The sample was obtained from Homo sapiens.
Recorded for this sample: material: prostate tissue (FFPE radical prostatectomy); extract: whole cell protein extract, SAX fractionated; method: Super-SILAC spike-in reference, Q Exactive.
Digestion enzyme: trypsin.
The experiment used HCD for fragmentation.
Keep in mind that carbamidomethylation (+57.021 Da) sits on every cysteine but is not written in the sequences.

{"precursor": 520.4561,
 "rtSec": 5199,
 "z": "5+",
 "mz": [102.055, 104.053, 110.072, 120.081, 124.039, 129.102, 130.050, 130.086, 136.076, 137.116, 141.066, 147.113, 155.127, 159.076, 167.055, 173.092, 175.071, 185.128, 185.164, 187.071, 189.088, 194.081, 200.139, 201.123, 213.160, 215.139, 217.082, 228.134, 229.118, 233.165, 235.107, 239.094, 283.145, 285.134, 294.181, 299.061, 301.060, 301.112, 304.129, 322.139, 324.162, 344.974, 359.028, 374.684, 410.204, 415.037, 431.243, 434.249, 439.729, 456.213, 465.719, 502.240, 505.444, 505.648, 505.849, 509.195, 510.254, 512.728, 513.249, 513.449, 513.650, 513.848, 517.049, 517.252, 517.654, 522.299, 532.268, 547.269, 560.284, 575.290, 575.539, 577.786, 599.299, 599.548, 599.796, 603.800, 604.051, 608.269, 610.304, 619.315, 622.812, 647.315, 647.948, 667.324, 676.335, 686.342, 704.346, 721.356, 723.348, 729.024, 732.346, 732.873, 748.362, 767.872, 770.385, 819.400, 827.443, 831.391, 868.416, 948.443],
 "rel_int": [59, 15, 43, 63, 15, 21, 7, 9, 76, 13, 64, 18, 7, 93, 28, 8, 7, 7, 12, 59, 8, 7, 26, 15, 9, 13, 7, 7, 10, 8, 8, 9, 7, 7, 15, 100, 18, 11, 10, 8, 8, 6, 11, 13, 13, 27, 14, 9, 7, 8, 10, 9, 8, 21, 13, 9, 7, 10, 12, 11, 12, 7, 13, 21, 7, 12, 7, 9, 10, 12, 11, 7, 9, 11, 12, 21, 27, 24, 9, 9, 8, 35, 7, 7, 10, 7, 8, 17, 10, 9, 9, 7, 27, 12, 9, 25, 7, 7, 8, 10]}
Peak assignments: a2 at 159.08, F immonium at 120.08, b2 at 187.07, E immonium at 102.06, H immonium at 110.07, y5 at 647.32, y6 at 748.36, y7 at 819.40, p-NH3(5+) isotope at 517.25, y1-H2O at 129.10, y1 at 147.11, y2 at 294.18, y3 at 431.24, y6(2+) at 374.68, p-NH3(5+) at 517.05, y7(2+) at 410.20, y13(2+) at 767.87, b13(3+) at 513.25, b3 at 301.11, b19(3+) at 723.35, y8-H2O(2+) at 465.72, y8 at 948.44, y4 at 560.28, y18(3+) at 729.02, y1-NH3 at 130.09, y5(2+) at 324.16
Putative IDs:
1. GENLEHLRN(deam)KTEDLEATSEHFK | leaning
2. GENLEHLRNKTEDLEATSEHFK picked at isotope +1 | doubtful
3. GEN(deam)LEHLRNKTEDLEATSEHFK | doubtful
Protein's organism: Homo sapiens